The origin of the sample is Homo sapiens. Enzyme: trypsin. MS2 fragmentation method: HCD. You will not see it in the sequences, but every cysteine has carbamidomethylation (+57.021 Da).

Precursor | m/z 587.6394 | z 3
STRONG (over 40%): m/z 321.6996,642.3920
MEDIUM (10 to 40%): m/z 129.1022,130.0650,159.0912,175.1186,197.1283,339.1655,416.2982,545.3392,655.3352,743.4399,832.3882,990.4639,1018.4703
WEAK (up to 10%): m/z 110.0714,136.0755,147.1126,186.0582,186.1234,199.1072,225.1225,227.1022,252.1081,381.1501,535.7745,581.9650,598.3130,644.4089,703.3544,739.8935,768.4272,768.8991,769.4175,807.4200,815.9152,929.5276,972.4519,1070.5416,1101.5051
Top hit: [Gln->pyro-Glu]-QLNLNHEWTPEKLR
Probability: 99%
Formula: C79H121N23O23
Share of listed intensity explained: 73%
Backbone bonds with an ion: 11 of 13
Protein: Volume-regulated anion channel subunit LRRC8E (LRRC8E, Q6NSJ5)
Residues: 395-408
Organism: Homo sapiens
Residues the ladder does not order: Q1-L2, K12-L13
Fragment annotation:
- Imm-H, 110.0714
- Imm-W, 159.0912
- y1, 175.1186
- a2, 197.1283
- int. TP, 199.1072
- b2, 225.1225
- int. PE, 227.1022
- int. NH, 252.1081
- y5(2+), 321.6996
- b3, 339.1655
- int. NHE, 381.1501
- y3, 416.2982
- y4, 545.3392
- precursor-NH3(3+), 581.9650
- y9(2+), 598.3130
- y5, 642.3920
- y10(2+), 655.3352
- b6, 703.3544
- y6, 743.4399
- y12(2+), 768.8991
- b7, 832.3882
- b8, 1018.4703
- b9-H2O, 1101.5051